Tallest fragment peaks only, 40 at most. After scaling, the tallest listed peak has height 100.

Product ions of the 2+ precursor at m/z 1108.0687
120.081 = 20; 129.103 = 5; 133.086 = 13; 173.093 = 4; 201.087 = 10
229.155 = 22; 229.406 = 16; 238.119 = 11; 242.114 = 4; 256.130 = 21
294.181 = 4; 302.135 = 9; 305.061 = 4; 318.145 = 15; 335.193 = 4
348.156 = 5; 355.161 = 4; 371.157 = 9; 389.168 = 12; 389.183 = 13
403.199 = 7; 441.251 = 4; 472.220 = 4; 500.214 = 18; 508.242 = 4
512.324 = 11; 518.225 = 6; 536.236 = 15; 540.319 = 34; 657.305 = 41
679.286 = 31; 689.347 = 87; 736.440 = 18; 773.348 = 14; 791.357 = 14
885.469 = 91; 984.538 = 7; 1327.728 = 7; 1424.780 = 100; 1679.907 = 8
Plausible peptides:
1) FSTAEPSAPPVFVPVPQETSK: high, 90%
Elemental formula: C102H155N23O32
Calculated mass: 2214.1208 Da
Bond coverage: 7 of 20
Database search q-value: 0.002
Observed mass: 2214.123 Da
Peptide ends: one end was not made by the enzyme
Fragment assignments: 120.081: imm(F); 129.103: y1-H2O; 173.093: internal TA; 201.087: internal AE; 238.119: internal PSA-H2O; 256.130: internal PSA; 294.181: internal PPV; 302.135: internal TAE; 318.145: b3-H2O; 335.193: y3; 355.161: internal PQE; 389.168: internal STAE; 389.183: b4-H2O; 441.251: internal PPVF; 508.242: a5; 518.225: b5-H2O; 536.236: b5; 540.319: internal PPVFV; 689.347: y6; 773.348: b8-H2O; 791.357: b8; 885.469: y8; 984.538: y9; 1327.728: y12; 1424.780: y13; 1679.907: y16

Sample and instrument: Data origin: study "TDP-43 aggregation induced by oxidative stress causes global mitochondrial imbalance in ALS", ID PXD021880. The sample under study is from Mus musculus. Protease for the digest: trypsin. Instrument: Q Exactive HF. Fragments with a clear isotope pattern were recalculated as singly charged ions.